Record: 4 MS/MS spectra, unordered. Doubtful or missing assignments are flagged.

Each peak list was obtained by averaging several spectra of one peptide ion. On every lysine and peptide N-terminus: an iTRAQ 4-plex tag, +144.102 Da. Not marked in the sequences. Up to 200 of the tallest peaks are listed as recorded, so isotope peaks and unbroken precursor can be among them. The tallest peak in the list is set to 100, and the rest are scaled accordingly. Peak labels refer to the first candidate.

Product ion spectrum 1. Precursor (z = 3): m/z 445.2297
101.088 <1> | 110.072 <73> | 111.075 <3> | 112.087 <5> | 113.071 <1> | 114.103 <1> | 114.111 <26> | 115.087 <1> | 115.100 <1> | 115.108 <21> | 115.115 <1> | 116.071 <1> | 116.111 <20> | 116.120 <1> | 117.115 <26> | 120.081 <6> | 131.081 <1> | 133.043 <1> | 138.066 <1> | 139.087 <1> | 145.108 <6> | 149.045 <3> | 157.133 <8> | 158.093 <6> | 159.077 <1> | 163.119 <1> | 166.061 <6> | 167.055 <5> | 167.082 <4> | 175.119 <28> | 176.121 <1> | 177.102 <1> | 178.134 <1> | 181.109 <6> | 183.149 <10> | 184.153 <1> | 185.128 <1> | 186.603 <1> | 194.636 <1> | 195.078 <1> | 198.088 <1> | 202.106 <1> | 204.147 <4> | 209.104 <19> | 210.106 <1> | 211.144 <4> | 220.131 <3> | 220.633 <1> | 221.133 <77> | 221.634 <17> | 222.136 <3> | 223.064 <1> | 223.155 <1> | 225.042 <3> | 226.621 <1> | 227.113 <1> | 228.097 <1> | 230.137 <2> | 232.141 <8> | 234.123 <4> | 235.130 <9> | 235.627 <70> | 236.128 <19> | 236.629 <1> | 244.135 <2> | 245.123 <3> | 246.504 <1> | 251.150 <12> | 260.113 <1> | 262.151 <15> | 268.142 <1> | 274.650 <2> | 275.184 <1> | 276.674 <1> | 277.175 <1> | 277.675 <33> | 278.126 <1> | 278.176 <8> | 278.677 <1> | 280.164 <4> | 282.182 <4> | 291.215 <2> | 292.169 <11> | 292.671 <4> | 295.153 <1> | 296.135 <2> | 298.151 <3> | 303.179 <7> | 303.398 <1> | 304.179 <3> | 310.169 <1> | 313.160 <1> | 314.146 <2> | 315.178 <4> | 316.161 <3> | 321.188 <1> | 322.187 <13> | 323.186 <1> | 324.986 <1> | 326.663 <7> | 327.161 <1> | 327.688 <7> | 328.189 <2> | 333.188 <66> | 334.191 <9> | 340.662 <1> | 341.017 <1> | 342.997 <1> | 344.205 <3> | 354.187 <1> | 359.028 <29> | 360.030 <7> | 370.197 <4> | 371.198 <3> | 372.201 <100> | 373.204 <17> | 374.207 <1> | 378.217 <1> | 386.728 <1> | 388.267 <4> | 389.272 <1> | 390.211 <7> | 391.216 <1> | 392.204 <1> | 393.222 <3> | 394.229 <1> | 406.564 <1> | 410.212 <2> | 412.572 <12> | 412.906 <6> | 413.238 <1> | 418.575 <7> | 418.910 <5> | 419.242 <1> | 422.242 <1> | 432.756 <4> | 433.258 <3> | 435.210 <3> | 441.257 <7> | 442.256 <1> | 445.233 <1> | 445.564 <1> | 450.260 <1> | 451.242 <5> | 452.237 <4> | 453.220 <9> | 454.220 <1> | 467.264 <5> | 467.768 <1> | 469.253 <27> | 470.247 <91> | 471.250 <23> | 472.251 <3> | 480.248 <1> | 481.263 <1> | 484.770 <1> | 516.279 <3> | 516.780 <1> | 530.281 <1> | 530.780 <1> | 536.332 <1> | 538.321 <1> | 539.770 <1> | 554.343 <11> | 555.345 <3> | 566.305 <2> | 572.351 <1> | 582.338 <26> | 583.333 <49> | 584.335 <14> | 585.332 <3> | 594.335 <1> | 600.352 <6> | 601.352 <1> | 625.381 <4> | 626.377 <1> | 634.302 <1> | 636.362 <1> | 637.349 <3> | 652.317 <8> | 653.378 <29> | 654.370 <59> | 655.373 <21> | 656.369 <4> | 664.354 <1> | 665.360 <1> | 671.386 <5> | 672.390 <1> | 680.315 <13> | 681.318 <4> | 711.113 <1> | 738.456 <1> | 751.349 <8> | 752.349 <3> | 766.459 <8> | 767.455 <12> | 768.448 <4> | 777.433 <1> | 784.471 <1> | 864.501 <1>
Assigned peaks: 175.12: y1 +R | 262.15: y2 +S | 333.19: y3 +A | 470.25: y4 +H | 235.63: y4++ | 583.33: y5 +I | 292.17: y5++ | 654.37: y6 +A | 327.69: y6++ | 767.46: y7 +L | 864.50: y8 +P | 432.76: y8++ | 232.14: b1 +S | 303.18: b2 +A | 680.32: b5 +S[Phospho]PL | 751.35: b6 +A | 158.09: y1-NH3 | 245.12: y2-NH3 | 315.18: y3-H2O | 316.16: y3-NH3 | 452.24: y4-H2O | 453.22: y4-NH3 | 226.62: y4-H2O++ | 227.11: y4-NH3++ | 566.31: y5-NH3 | 636.36: y6-H2O | 467.26: y9-H3PO4++ | 372.20: b3-H3PO4 | 469.25: b4-H3PO4 | 582.34: b5-H3PO4 | 653.38: b6-H3PO4 | 766.46: b7-H3PO4 | 204.15: a1 | 275.18: a2 | 652.32: a5 | 412.57: precursor-H3PO4+++ | 445.23: precursor+++ | 131.08: internal-AS-CO | 157.13: internal-LA-CO | 159.08: internal-AS | 181.11: internal-HA-CO | 183.15: internal-PL-CO | 185.13: internal-LA | 209.10: internal-HA | 211.14: internal-PL | 223.16: internal-IH-CO | 251.15: internal-IH | 278.13: internal-HAS-H2O | 282.18: internal-PLA | 296.14: internal-HAS | 322.19: internal-AIH | 393.22: internal-AIHA | 110.07: H immonium | 112.09: R-NH3 immonium | 145.11: cleaved tag | 114.10: reporter ion | 114.11: reporter ion | 115.11: reporter ion | 115.12: reporter ion | 116.11: reporter ion | 116.12: reporter ion | 117.12: reporter ion | 111.08: H immonium isotope | 176.12: y1 isotope | 184.15: internal-PL-CO isotope | 210.11: internal-HA isotope | 236.13: y4++ isotope | 236.63: y4++ 2nd isotope | 292.67: y5++ isotope | 304.18: b2 isotope | 323.19: internal-AIH isotope | 328.19: y6++ isotope | 334.19: y3 isotope | 373.20: b3-H3PO4 isotope | 374.21: b3-H3PO4 2nd isotope | 394.23: internal-AIHA isotope | 412.91: precursor-H3PO4+++ isotope | 413.24: precursor-H3PO4+++ 2nd isotope | 433.26: y8++ isotope | 445.56: precursor+++ isotope | 454.22: y4-NH3 isotope | 467.77: y9-H3PO4++ isotope | 471.25: y4 isotope | 472.25: y4 2nd isotope | 584.34: y5 isotope | 585.33: y5 2nd isotope | 655.37: y6 isotope | 656.37: y6 2nd isotope | 681.32: b5 isotope | 752.35: b6 isotope | 768.45: y7 isotope
Assignment: SAS[Phospho]PLAIHASR - 99%
Source protein: MICAL-like protein 1 (Micall1, Q8BGT6) | Order not shown by the fragments: none

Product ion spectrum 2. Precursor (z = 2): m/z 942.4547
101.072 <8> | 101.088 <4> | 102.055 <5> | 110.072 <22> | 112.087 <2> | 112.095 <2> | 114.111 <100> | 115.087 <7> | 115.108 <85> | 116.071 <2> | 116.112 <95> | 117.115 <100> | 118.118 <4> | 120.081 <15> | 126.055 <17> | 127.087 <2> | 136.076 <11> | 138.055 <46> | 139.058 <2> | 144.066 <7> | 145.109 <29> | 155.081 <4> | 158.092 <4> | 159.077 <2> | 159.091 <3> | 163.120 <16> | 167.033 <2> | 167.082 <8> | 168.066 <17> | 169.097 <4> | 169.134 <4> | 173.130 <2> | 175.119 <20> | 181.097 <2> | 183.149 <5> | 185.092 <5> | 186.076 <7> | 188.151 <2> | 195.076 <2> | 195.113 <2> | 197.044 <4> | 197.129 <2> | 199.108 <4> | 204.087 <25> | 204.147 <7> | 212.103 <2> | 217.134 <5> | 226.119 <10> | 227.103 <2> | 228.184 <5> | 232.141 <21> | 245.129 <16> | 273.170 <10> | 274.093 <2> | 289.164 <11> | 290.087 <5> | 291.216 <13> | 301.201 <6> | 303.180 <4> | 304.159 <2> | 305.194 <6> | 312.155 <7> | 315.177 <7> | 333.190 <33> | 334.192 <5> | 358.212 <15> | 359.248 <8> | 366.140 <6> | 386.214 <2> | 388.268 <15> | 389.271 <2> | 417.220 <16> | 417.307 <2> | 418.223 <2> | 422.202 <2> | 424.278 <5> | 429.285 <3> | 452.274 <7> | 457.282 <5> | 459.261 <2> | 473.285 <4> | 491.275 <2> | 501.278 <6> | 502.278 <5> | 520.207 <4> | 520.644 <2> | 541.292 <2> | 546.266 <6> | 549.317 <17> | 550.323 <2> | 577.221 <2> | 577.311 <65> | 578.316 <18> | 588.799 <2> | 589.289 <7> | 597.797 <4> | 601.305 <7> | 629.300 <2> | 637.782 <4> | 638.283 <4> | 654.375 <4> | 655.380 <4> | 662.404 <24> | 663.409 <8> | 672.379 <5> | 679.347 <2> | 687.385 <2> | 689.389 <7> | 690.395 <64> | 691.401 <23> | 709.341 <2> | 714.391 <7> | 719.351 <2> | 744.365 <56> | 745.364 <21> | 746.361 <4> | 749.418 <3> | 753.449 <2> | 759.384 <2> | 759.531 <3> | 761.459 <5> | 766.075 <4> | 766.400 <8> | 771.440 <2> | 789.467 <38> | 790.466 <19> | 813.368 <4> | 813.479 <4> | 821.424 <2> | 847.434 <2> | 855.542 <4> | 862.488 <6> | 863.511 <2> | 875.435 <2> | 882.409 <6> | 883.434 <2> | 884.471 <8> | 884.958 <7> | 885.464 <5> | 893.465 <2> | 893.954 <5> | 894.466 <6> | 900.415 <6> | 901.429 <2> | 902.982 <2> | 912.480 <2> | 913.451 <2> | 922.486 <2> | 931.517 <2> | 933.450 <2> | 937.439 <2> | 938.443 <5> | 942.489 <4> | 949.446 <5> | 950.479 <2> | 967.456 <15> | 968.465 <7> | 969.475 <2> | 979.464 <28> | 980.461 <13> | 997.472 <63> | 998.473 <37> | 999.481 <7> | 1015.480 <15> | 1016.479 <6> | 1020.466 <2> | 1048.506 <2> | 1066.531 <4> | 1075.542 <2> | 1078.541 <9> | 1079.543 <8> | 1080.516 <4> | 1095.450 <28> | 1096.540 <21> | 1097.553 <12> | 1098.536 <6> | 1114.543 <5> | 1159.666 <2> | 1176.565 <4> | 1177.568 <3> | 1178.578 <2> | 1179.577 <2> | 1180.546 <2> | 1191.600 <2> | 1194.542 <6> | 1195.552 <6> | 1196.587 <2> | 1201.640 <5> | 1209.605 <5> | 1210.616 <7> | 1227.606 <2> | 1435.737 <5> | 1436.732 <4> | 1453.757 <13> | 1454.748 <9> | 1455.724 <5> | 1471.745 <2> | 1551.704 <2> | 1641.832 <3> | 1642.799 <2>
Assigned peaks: 175.12: y1 +R | 289.16: y3 +GG | 417.22: y4 +Q | 546.27: y5 +E | 744.37: y7 +PT | 1095.45: y10 +PSS[Phospho] | 232.14: b1 +S | 333.19: b2 +T | 577.31: b4 +PF | 690.40: b5 +I | 789.47: b6 +V | 158.09: y1-NH3 | 629.30: y6-H2O | 900.42: y9-H3PO4 | 997.47: y10-H3PO4 | 1096.54: y11-H3PO4 | 1453.76: y14-H3PO4 | 315.18: b2-H2O | 672.38: b5-H2O | 204.15: a1 | 305.19: a2 | 549.32: a4 | 662.40: a5 | 761.46: a6 | 893.47: precursor-H3PO4++ | 933.45: precursor-H2O++ | 167.08: internal-PS-H2O | 169.13: internal-VP-CO | 181.10: internal-TP-H2O | 185.09: internal-PS | 197.13: internal-VP | 199.11: internal-TP | 217.13: internal-PF-CO | 245.13: internal-PF | 358.21: internal-PFI | 457.28: internal-PFIV | 459.26: internal-TPFI | 101.07: Q immonium | 102.06: E immonium | 112.09: R-NH3 immonium | 120.08: F immonium | 145.11: cleaved tag | 114.11: reporter ion | 115.11: reporter ion | 116.11: reporter ion | 117.12: reporter ion | 118.12: reporter ion isotope | 334.19: b2 isotope | 418.22: y4 isotope | 550.32: a4 isotope | 578.32: b4 isotope | 663.41: a5 isotope | 691.40: b5 isotope | 745.36: y7 isotope | 746.36: y7 2nd isotope | 790.47: b6 isotope | 901.43: y9-H3PO4 isotope | 998.47: y10-H3PO4 isotope | 999.48: y10-H3PO4 2nd isotope | 1097.55: y11-H3PO4 isotope | 1454.75: y14-H3PO4 isotope
Assignment: STPFIVPSS[Phospho]PTEQGGR - 95%
Source protein: TP53-binding protein 1 (Tp53bp1, P70399) | Order not shown by the fragments: P3-F4, P7-S9, P10-T11

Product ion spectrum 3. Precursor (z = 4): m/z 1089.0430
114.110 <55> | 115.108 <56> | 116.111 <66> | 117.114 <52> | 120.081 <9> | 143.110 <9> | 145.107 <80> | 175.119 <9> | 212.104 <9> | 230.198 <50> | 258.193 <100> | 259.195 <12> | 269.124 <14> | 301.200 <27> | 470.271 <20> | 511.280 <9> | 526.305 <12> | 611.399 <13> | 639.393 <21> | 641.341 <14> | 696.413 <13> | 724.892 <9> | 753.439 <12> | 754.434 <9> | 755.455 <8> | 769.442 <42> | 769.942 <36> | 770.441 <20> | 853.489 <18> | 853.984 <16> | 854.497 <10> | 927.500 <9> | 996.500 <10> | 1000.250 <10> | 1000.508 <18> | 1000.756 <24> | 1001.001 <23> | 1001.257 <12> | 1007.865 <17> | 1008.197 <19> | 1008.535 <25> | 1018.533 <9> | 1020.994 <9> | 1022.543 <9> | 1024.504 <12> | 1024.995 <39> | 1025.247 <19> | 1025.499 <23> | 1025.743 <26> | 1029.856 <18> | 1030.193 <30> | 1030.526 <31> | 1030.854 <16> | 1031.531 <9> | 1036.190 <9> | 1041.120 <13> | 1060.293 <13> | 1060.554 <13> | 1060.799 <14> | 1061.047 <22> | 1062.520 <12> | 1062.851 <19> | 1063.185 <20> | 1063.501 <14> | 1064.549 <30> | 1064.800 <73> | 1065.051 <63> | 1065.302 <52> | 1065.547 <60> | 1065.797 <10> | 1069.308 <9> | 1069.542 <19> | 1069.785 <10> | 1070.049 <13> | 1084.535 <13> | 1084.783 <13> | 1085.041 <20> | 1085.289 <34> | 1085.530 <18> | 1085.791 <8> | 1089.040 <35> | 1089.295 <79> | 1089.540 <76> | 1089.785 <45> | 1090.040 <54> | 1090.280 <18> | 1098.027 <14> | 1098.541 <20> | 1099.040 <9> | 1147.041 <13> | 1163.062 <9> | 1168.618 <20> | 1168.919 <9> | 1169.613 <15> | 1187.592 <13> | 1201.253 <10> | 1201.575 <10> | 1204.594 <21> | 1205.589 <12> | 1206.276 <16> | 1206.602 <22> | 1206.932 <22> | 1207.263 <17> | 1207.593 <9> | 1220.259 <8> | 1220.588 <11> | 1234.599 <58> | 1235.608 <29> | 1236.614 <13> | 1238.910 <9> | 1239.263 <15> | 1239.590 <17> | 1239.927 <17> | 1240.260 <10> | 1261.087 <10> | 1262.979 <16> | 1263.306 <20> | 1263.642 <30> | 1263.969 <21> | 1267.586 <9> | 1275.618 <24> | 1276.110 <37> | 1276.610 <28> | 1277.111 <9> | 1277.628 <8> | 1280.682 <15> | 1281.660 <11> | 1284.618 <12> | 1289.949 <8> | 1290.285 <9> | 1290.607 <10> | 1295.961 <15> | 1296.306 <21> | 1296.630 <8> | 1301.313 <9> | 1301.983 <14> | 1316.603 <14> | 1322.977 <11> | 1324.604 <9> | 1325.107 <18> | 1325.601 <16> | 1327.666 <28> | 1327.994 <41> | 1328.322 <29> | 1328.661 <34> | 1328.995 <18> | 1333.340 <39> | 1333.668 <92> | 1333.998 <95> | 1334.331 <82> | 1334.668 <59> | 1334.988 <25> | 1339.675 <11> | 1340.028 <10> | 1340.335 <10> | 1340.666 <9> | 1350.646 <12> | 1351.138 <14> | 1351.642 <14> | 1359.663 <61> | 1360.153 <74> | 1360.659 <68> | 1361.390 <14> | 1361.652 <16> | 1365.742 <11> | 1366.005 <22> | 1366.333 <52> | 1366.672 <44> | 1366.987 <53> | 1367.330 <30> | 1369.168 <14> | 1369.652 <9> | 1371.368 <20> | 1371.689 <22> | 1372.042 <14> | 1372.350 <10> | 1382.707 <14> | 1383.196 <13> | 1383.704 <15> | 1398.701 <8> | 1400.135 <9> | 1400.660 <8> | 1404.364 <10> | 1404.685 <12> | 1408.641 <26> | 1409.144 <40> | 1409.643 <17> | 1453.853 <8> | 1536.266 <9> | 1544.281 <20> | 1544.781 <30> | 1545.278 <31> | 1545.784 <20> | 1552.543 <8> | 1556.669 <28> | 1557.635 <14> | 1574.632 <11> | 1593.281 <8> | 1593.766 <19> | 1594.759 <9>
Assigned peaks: 175.12: y1 +R | 1234.60: y13 | 1147.04: y22++ | 1324.60: y25++ +PEE | 1408.64: y27++ +PA | 1593.28: y29++ +PK | 1062.52: y29+++ | 1238.91: y35+++ | 1366.01: y39+++ | 258.19: b1 +L | 526.31: b4 +PNG | 639.39: b5 +L | 696.41: b6 +G | 753.44: b7 +G | 1168.62: b11 | 769.44: b13++ +PK | 853.49: b15++ +PA | 1168.92: b31+++ | 1020.99: y20-H3PO4++ | 1069.54: y21-H3PO4++ | 1098.03: y22-H3PO4++ | 1267.59: y24-NH3++ | 1275.62: y25-H3PO4++ | 1359.66: y27-H3PO4++ | 1400.14: y27-NH3++ | 1536.27: y28-NH3++ | 1544.28: y29-H3PO4++ | 1022.54: b18-NH3++ | 230.20: a1 | 611.40: a5 | 1064.55: precursor-H3PO4++++ | 1084.54: precursor-H2O++++ | 1084.78: precursor-NH3++++ | 1089.04: precursor++++ | 212.10: internal-GGP | 269.12: internal-PNG | 120.08: F immonium | 145.11: cleaved tag | 114.11: reporter ion | 115.11: reporter ion | 116.11: reporter ion | 117.11: reporter ion | 259.20: b1 isotope | 754.43: b7 isotope | 769.94: b13++ isotope | 770.44: b13++ 2nd isotope | 853.98: b15++ isotope | 854.50: b15++ 2nd isotope | 1062.85: y29+++ isotope | 1063.19: y29+++ 2nd isotope | 1064.80: precursor-H3PO4++++ isotope | 1065.05: precursor-H3PO4++++ 2nd isotope | 1065.30: precursor-H3PO4++++ 3rd isotope | 1070.05: y21-H3PO4++ isotope | 1085.04: precursor-NH3++++ isotope | 1085.29: precursor-NH3++++ 2nd isotope | 1085.53: precursor-NH3++++ 3rd isotope | 1089.30: precursor++++ isotope | 1089.54: precursor++++ 2nd isotope | 1089.79: precursor++++ 3rd isotope | 1098.54: y22-H3PO4++ isotope | 1099.04: y22-H3PO4++ 2nd isotope | 1169.61: b11 isotope | 1235.61: y13 isotope | 1236.61: y13 2nd isotope | 1239.26: y35+++ isotope | 1239.59: y35+++ 2nd isotope | 1239.93: y35+++ 3rd isotope | 1276.11: y25-H3PO4++ isotope | 1276.61: y25-H3PO4++ 2nd isotope | 1277.11: y25-H3PO4++ 3rd isotope | 1325.11: y25++ isotope | 1325.60: y25++ 2nd isotope | 1360.15: y27-H3PO4++ isotope | 1360.66: y27-H3PO4++ 2nd isotope | 1366.33: y39+++ isotope | 1366.67: y39+++ 2nd isotope | 1366.99: y39+++ 3rd isotope | 1409.14: y27++ isotope | 1409.64: y27++ 2nd isotope | 1544.78: y29-H3PO4++ isotope | 1545.28: y29-H3PO4++ 2nd isotope | 1545.78: y29-H3PO4++ 3rd isotope | 1593.77: y29++ isotope
Assignment: LPNGLGGPNGFPKPAPEEGPPELNRQS[Phospho]PNSSSAATSVASR - 85%
Source protein: Probable E3 ubiquitin-protein ligase IRF2BPL (Irf2bpl, Q8K3X4) | Order not shown by the fragments: P2-G4, P8-F11, P12-K13, P14-A15, P16-E18, G19-S27, P28-S31, S32-S39

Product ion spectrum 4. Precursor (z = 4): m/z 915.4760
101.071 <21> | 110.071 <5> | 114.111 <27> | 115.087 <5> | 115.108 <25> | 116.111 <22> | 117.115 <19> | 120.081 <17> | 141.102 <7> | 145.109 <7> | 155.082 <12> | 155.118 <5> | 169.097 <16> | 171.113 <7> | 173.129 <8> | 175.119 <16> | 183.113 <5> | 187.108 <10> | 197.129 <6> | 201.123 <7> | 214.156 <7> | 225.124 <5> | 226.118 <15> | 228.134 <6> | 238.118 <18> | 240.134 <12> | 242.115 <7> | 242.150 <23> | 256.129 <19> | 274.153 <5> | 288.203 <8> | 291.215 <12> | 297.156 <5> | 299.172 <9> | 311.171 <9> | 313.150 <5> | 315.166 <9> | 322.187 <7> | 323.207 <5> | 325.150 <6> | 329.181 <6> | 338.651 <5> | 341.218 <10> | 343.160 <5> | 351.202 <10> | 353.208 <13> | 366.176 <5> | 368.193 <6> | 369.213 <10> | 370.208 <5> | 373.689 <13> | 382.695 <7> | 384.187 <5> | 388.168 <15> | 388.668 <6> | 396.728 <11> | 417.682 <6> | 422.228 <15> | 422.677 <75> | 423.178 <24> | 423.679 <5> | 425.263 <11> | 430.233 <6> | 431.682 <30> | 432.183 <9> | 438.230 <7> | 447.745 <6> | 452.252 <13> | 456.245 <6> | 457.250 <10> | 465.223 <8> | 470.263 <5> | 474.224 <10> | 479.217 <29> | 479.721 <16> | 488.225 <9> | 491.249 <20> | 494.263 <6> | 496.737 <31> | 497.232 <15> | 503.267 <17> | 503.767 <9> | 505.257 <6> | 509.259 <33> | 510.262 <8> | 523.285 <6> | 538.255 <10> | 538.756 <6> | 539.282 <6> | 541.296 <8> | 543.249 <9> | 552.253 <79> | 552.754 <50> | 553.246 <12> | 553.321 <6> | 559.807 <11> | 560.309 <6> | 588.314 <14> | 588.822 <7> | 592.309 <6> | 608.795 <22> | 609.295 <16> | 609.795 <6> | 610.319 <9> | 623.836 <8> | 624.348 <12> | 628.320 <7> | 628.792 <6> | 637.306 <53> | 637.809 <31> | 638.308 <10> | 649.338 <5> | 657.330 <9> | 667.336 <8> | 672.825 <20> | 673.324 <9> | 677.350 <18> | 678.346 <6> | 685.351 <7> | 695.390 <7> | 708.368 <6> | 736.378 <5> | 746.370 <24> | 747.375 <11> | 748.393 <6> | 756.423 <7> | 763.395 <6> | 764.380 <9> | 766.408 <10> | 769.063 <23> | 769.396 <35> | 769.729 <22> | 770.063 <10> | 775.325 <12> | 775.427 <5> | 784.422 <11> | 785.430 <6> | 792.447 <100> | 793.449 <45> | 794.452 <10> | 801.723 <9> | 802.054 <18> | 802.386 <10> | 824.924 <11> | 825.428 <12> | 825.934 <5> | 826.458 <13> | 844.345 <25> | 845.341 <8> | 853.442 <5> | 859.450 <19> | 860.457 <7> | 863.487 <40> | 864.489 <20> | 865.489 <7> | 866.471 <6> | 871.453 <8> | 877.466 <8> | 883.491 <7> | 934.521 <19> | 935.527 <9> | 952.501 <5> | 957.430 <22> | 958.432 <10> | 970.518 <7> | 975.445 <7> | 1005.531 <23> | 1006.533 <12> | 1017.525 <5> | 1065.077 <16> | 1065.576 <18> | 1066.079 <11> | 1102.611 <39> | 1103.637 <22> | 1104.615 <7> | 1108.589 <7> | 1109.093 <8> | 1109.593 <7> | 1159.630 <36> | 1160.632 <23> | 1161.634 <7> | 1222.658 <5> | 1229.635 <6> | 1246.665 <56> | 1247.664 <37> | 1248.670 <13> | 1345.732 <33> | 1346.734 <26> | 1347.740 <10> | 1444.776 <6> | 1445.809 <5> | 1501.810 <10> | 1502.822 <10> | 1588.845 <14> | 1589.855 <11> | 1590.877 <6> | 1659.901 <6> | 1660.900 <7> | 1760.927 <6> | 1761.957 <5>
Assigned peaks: 175.12: y1 +R | 288.20: y2 +L | 425.26: y3 +H | 553.32: y4 +Q | 695.39: y6 +AA | 792.45: y7 +P | 396.73: y7++ | 863.49: y8 +A | 934.52: y9 +A | 1102.61: y11 +PA | 1159.63: y12 +G | 1246.67: y13 +S | 623.84: y13++ | 1345.73: y14 +V | 1501.81: y16 +GV | 1588.85: y17 +S | 1659.90: y18 +A | 1760.93: y19 +T | 1065.08: y23++ | 1108.59: y24++ +S | 353.21: b2 +AH | 775.33: b6 | 388.17: b6++ | 431.68: b7++ +S | 975.45: b8 +L | 488.23: b8++ | 552.25: b9++ +Q | 608.80: b10++ +L | 637.31: b11++ +G | 672.83: b12++ +A | 775.43: y7-NH3 | 1229.64: y13-NH3 | 422.23: b3-H2O | 509.26: b4-H3PO4 | 677.35: b6-H3PO4 | 764.38: b7-H3PO4 | 844.35: b7-H2O | 382.70: b7-H3PO4++ | 422.68: b7-H2O++ | 877.47: b8-H3PO4 | 957.43: b8-H2O | 479.22: b8-H2O++ | 543.25: b9-H2O++ | 559.81: b10-H3PO4++ | 588.31: b11-H3PO4++ | 628.79: b11-NH3++ | 141.10: internal-PA-CO | 155.08: internal-PG | 169.10: internal-PA | 171.11: internal-LG | 173.13: internal-SL-CO | 183.11: internal-SL-H2O | 187.11: internal-VS | 201.12: internal-SL | 214.16: internal-LQ-CO | 226.12: internal-GPA | 228.13: internal-GAV | 238.12: internal-PAS-H2O | 240.13: internal-PAA | 242.12: internal-SPG | 242.15: internal-LQ | 256.13: internal-PAS | 297.16: internal-GPAA | 299.17: internal-QLG | 311.17: internal-PAAA | 313.15: internal-SGPA | 315.17: internal-GAVS | 329.18: internal-SLQ | 341.22: internal-LGAV | 343.16: internal-SPGT | 368.19: internal-PAAQ | 369.21: internal-PASL | 370.21: internal-QLGA | 470.26: internal-PGTLT | 505.26: internal-PAAQH | 541.30: internal-PGTLTA | 101.07: Q immonium | 110.07: H immonium | 145.11: cleaved tag | 114.11: reporter ion | 115.11: reporter ion | 116.11: reporter ion | 117.12: reporter ion | 388.67: b6++ isotope | 423.18: b7-H2O++ isotope | 423.68: b7-H2O++ 2nd isotope | 432.18: b7++ isotope | 479.72: b8-H2O++ isotope | 510.26: b4-H3PO4 isotope | 552.75: b9++ isotope | 560.31: b10-H3PO4++ isotope | 588.82: b11-H3PO4++ isotope | 609.30: b10++ isotope | 609.80: b10++ 2nd isotope | 637.81: b11++ isotope | 638.31: b11++ 2nd isotope | 673.32: b12++ isotope | 678.35: b6-H3PO4 isotope | 793.45: y7 isotope | 794.45: y7 2nd isotope | 845.34: b7-H2O isotope | 864.49: y8 isotope | 865.49: y8 2nd isotope | 935.53: y9 isotope | 958.43: b8-H2O isotope | 1065.58: y23++ isotope | 1066.08: y23++ 2nd isotope | 1109.09: y24++ isotope | 1109.59: y24++ 2nd isotope | 1160.63: y12 isotope | 1161.63: y12 2nd isotope | 1247.66: y13 isotope | 1248.67: y13 2nd isotope | 1346.73: y14 isotope | 1347.74: y14 2nd isotope | 1502.82: y16 isotope | 1589.86: y17 isotope | 1590.88: y17 2nd isotope | 1660.90: y18 isotope | 1761.96: y19 isotope
Assignment: AHSS[Phospho]PASLQLGAVSPGTLTASGVVSGPAAAPAAQHLR - 55% or AHS[Phospho]SPASLQLGAVSPGTLTASGVVSGPAAAPAAQHLR - 40%
Localization is not certain.
Source protein: Transcriptional coactivator YAP1 (Yap1, P46938)

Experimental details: The sample originates from Mus musculus. Fragmentation method: HCD.